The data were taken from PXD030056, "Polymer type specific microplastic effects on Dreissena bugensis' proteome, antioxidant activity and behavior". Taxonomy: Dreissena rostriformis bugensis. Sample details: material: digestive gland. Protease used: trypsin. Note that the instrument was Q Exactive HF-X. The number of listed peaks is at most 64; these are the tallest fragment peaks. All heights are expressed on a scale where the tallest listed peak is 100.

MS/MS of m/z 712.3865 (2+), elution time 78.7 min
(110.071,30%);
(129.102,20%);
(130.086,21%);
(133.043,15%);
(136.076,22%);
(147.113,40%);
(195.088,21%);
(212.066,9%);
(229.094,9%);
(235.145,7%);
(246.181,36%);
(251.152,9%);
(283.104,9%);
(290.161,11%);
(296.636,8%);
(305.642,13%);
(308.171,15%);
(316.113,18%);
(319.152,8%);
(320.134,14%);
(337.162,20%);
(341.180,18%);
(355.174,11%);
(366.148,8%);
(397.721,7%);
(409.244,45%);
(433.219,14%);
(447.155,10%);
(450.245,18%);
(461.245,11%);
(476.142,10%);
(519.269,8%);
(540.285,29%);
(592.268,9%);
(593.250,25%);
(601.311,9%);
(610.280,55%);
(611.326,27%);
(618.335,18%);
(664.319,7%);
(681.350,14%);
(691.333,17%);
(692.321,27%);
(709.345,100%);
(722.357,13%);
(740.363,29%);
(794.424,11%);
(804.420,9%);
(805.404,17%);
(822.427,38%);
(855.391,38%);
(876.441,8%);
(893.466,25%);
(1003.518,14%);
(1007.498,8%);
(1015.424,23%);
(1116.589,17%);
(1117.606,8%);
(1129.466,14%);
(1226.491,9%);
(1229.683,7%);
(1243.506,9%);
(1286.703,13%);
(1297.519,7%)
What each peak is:
461.245  y(4)
1003.518  y(9)
1116.589  y(10)
1229.683  y(11)
1286.703  y(12)
195.088  b(2)
308.171  b(3)
290.161  b(3)-H2O
618.335  b(6)-H2O
110.071  H immonium
Best candidate: HGILSQVLDQSAR
How sure: 90%
Modified residues: none
Molecular formula: C60H102N20O20
Calculated mass: 1422.7579 Da
Mass error: +0.4 ppm
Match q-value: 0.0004
Precursor neutral mass: 1422.758 Da
Order taken from the database: S5-D9, Q10-R13
Further peaks fit a co-eluting peptide: QAHLC[Carbamidomethyl]VLANNC[Carbamidomethyl]DEAMYVK, charge 3, m/z 712.66; its peaks: y(1) 147.113, y(2) 246.181, b(3) 337.162, y(3) 409.244, b(4) 450.245, y(4) 540.285, b(6) 709.345, y(6) 740.363, b(7) 822.427, y(7) 855.391, b(8) 893.466, y(8) 1015.424, y(9) 1129.466, y(10) 1243.506